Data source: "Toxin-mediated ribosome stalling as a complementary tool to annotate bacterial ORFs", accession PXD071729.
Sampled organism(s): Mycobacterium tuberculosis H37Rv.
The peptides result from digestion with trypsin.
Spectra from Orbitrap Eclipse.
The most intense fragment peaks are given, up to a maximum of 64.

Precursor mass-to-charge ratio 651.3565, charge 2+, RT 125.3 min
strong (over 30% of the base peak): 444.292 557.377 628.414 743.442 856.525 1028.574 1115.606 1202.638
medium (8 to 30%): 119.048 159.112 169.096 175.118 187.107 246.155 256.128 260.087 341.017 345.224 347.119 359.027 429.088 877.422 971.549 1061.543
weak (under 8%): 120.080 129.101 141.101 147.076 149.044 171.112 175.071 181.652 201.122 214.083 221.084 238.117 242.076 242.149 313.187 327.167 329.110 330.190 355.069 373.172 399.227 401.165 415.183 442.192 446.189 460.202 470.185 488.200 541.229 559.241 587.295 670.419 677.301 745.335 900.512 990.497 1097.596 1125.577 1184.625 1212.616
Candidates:
1) VSSGDLDAIVVAR | high
Modifications: none
Elemental formula: C55H96N16O20
Monoisotopic mass: 1300.6987 Da
Precursor error: -0.2 ppm
Cleavages seen: 12 of 12
Species: Mycobacterium tuberculosis
Neutral mass: 1300.698 Da
Residues the ladder does not order: none
Peak assignments:
  147.076 SS-CO internal
  159.112 a2
  169.096 b2-H2O
  171.112 VA internal
  175.071 SS internal
  175.118 y1
  187.107 b2
  242.076 SGD-H2O internal
  246.155 y2
  256.128 b3-H2O
  260.087 SGD internal
  345.224 y3
  347.119 SSGD internal
  373.172 SGDL internal
  399.227 DAIV internal
  401.165 GDLD internal
  415.183 DLDA internal
  444.292 y4
  446.189 b5
  557.377 y5
  628.414 y6
  743.442 y7
  745.335 b8
  856.525 y8
  971.549 y9
  1028.574 y10
  1097.596 y11-H2O
  1115.606 y11
  1184.625 y12-H2O
  1202.638 y12